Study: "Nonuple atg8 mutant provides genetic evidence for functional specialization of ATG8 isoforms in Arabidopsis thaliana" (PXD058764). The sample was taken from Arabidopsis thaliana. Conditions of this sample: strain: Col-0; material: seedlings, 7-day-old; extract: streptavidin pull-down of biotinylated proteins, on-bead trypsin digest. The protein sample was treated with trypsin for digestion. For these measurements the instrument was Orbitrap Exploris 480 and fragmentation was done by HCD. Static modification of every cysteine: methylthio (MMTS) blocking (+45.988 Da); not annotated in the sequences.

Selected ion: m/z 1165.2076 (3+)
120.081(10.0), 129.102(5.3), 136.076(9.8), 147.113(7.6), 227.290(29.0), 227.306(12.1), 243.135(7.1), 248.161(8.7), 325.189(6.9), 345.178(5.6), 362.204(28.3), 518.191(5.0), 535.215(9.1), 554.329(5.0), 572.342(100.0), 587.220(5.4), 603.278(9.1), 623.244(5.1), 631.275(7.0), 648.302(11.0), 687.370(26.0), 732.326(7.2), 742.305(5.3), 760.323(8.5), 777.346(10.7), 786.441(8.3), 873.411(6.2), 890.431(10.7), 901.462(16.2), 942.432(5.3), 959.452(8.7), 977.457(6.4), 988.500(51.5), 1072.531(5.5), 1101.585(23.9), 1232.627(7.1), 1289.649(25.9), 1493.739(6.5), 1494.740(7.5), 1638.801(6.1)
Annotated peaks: y1 at 147.113; y2 at 248.161; y3 at 362.204; y5 at 572.342; y6 at 687.370; y7 at 786.441; y8 at 901.462; y9 at 988.500; y10 at 1101.585; y11 at 1232.627; y12 at 1289.649; y14 at 1493.739; b2 at 243.135; b6 at 648.302; b7 at 777.346; b8 at 890.431; b9 at 977.457; y1-H2O at 129.102; y3-NH3 at 345.178; y5-H2O at 554.329; b6-NH3 at 631.275; b7-NH3 at 760.323; b8-NH3 at 873.411; b9-H2O at 959.452; b10-H2O at 1072.531; int PIN at 325.189; imm(F) at 120.081; imm(Y) at 136.076; y14 iso1 at 1494.740
Putative peptide: LESGFNELSISSGGGGGYGSGSGFGMISDVDPINTK (very likely, 90%)
Chemical formula: C149H229N39O56S; Calculated monoisotopic mass: 3492.5991 Da; Precursor mass error: +0.5 ppm; Intensity explained: 82%